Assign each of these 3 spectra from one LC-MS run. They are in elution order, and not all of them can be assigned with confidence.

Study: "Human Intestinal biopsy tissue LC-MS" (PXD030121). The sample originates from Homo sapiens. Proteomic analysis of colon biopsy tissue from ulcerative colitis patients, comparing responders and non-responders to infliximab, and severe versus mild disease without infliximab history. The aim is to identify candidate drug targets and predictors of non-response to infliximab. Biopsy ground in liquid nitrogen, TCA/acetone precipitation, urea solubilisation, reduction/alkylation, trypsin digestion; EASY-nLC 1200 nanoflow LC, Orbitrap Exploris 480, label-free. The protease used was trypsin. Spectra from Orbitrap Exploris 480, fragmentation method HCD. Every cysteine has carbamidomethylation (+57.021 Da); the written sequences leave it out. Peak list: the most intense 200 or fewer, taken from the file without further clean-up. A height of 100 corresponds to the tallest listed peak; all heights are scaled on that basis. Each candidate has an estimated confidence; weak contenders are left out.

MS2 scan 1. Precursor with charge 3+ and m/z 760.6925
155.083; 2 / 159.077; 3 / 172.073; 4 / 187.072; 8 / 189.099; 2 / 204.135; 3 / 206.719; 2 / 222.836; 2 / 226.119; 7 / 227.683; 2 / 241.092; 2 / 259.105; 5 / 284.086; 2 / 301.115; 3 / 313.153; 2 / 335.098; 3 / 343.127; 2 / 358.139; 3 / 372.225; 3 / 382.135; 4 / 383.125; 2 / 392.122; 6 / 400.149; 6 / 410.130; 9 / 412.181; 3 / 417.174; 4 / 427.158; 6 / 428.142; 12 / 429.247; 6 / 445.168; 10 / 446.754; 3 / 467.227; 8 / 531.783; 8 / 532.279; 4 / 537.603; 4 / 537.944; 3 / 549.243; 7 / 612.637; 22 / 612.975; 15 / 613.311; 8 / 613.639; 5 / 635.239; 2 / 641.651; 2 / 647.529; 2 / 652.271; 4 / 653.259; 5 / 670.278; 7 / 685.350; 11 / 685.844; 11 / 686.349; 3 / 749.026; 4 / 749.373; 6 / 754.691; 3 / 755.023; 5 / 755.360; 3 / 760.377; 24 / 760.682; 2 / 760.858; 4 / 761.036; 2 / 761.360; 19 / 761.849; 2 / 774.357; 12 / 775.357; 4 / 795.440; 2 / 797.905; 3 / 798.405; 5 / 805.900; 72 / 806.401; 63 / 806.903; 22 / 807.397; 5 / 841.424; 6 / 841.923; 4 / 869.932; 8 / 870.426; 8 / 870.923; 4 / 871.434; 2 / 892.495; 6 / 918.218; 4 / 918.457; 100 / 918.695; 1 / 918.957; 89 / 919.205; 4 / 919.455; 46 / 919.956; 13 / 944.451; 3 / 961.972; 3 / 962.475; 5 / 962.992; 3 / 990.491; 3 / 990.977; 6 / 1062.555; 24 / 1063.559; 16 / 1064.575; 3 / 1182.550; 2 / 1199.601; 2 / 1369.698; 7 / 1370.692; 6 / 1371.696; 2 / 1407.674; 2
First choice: GENGSPGAP[Oxidation]GAP[Oxidation]GHP[Oxidation]GPP[Oxidation]GPVGPAGK, 70%
Peak labels:
204.135: y2
372.225: y4
429.247: y5
795.440: y9
892.495: y10
446.754: y10(2+)
1062.555: y12
531.783: y12(2+)
1199.601: y13
1369.698: y15
685.350: y15(2+)
749.373: y17(2+)
805.900: y18(2+)
841.424: y19(2+)
869.932: y20(2+)
918.457: y21(2+)
961.972: y22(2+)
990.491: y23(2+)
187.072: b2
301.115: b3
358.139: b4
445.168: b5
670.278: b8
284.086: b3-NH3
427.158: b5-H2O
428.142: b5-NH3
652.271: b8-H2O
653.259: b8-NH3
159.077: a2
417.174: a5
754.691: precursor-H2O(3+)
755.023: precursor-NH3(3+)
155.083: int PG
172.073: int NG
226.119: int PGA
241.092: int NGS-H2O
259.105: int NGS
313.153: int SPGA
412.181: int P[Oxidation]GAP[Oxidation]G
467.227: int PGAP[Oxidation]GA
549.243: int P[Oxidation]GAP[Oxidation]GH
755.360: precursor-NH3(3+)+i
806.401: y18(2+)+i
806.903: y18(2+)+2i
807.397: y18(2+)+3i
841.923: y19(2+)+i
870.426: y20(2+)+i
870.923: y20(2+)+2i
918.957: y21(2+)+i
919.455: y21(2+)+2i
919.956: y21(2+)+3i
962.475: y22(2+)+i
1063.559: y12+i
1370.692: y15+i
1371.696: y15+2i

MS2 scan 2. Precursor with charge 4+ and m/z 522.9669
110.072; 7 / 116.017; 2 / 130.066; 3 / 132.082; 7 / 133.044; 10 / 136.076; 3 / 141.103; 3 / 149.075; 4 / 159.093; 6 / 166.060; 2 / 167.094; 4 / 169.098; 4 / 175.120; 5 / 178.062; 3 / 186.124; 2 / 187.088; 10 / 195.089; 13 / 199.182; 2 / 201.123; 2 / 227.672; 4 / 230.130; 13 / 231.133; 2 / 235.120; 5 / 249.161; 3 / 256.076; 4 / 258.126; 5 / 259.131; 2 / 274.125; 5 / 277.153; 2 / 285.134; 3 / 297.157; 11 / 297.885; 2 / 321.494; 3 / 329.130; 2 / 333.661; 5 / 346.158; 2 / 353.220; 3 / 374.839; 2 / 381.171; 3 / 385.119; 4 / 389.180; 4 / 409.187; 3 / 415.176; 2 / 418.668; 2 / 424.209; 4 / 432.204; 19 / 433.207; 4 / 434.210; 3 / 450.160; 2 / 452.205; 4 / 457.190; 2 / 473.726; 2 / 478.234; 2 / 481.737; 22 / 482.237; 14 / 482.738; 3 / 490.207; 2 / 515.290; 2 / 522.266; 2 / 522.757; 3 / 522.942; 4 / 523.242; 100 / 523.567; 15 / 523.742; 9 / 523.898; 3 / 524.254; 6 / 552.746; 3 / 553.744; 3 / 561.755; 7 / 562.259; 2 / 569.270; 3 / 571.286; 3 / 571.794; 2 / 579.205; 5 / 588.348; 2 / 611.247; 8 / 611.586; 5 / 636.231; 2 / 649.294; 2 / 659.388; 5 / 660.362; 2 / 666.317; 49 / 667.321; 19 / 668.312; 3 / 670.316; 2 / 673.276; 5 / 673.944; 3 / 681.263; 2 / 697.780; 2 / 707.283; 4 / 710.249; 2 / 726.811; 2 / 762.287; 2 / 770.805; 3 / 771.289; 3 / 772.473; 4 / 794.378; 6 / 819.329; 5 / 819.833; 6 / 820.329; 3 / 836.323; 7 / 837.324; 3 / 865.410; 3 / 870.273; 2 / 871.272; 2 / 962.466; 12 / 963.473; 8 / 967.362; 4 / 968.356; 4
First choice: AWGHP[Oxidation]CE[Dehydrated]MCPAQPHPCR, 50%; alternatively AWGHPCE[Dehydrated]M[Oxidation]CPAQPHPCR, 35%
Too few site-determining ions to place the modification firmly.
Peak labels (first sequence):
175.120: y1
432.204: y3
569.270: y4
285.134: y4(2+)
666.317: y5
333.661: y5(2+)
794.378: y6
865.410: y7
962.466: y8
481.737: y8(2+)
321.494: y8(3+)
561.755: y9(2+)
374.839: y9(3+)
819.329: y13(2+)
611.247: y15(3+)
673.276: y16(3+)
258.126: b2
452.205: b4
836.323: b7
418.668: b7(2+)
967.362: b8
415.176: y3-NH3
649.294: y5-NH3
389.180: y6-NH3(2+)
274.125: b5-H2O(2+)
707.283: b6-H2O
230.130: a2
424.209: a4
141.103: int PA-CO
167.094: int GH-CO
169.098: int PA
195.089: int GH
235.120: int PH
297.157: int PAQ
329.130: int CPA
381.171: int WGH
385.119: int P[Oxidation]CE[Dehydrated]
457.190: int CPAQ
110.072: H immonium
133.044: C(cam) immonium
159.093: W immonium
231.133: a2+i
259.131: b2+i
433.207: y3+i
434.210: y3+2i
482.237: y8(2+)+i
482.738: y8(2+)+2i
562.259: y9(2+)+i
611.586: y15(3+)+i
667.321: y5+i
819.833: y13(2+)+i
820.329: y13(2+)+2i
837.324: b7+i
963.473: y8+i

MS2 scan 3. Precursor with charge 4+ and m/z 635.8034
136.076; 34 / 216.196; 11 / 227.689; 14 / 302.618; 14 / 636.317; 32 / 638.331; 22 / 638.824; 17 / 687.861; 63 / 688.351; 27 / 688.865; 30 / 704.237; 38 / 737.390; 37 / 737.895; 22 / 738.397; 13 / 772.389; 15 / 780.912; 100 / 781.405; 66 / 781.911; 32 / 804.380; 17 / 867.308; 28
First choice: MPCAEDYLSVVLNQLCVLHEK plus a sodium ion in place of a proton (+21.982 Da), site not determined, 40%
Peak labels:
638.331: y10(2+)
687.861: y11(2+)
737.390: y12(2+)
780.912: y13(2+)
704.237: b6
867.308: b7
772.389: y13-NH3(2+)
136.076: Y immonium
737.895: y12(2+)+i
738.397: y12(2+)+2i